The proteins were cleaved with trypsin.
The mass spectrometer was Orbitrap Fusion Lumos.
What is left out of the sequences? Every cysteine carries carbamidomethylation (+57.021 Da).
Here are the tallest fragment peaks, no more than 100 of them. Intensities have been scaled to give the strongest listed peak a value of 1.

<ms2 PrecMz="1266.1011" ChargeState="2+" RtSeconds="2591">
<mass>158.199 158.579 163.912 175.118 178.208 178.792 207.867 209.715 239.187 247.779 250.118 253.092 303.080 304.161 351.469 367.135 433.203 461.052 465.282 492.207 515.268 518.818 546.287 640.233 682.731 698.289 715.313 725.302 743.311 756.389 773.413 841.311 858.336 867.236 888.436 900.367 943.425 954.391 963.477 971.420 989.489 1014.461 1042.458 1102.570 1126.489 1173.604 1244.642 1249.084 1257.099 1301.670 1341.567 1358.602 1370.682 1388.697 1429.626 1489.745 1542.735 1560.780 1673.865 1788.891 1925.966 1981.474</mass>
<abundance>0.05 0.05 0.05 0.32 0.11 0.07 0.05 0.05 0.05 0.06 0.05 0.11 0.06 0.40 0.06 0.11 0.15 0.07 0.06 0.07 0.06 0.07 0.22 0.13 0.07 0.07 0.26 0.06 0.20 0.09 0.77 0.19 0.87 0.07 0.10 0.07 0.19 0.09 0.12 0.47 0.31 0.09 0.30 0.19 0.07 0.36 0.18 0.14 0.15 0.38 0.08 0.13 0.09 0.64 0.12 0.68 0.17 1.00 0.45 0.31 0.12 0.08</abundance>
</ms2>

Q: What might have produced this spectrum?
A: AFGDTNHDIATSGAALTDNILEER (very high)

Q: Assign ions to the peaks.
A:
* 175.12 = y1
* 253.09 = internal-HD
* 304.16 = y2
* 367.14 = internal-NHD
* 433.20 = y3
* 492.21 = b5
* 546.29 = y4
* 715.31 = b15(2+)
* 725.30 = b7-H2O
* 743.31 = b7
* 756.39 = y6-NH3
* 773.41 = y6
* 841.31 = b8-NH3
* 858.34 = b8
* 888.44 = y7
* 943.43 = a9
* 954.39 = b9-NH3
* 963.48 = y18(2+)
* 971.42 = b9
* 989.49 = y8
* 1014.46 = a10
* 1042.46 = b10
* 1102.57 = y9
* 1173.60 = y10
* 1244.64 = y11
* 1257.10 = precursor-H2O(2+)
* 1301.67 = y12
* 1341.57 = b14-NH3
* 1358.60 = b14
* 1370.68 = y13-H2O
* 1388.70 = y13
* 1429.63 = b15
* 1489.75 = y14
* 1560.78 = y15
* 1673.87 = y16
* 1788.89 = y17
* 1925.97 = y18

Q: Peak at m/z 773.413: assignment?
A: mz=773.413; ion=y6; description=the last 6 residues (NILEER), charge 1+

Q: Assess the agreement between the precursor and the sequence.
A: Computed m/z 1266.1041, giving -2.3 ppm error.

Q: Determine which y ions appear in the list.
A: y1, y2, y3, y4, y6, y7, y8, y9, y10, y11, y12, y13, y14, y15, y16, y17 and y18.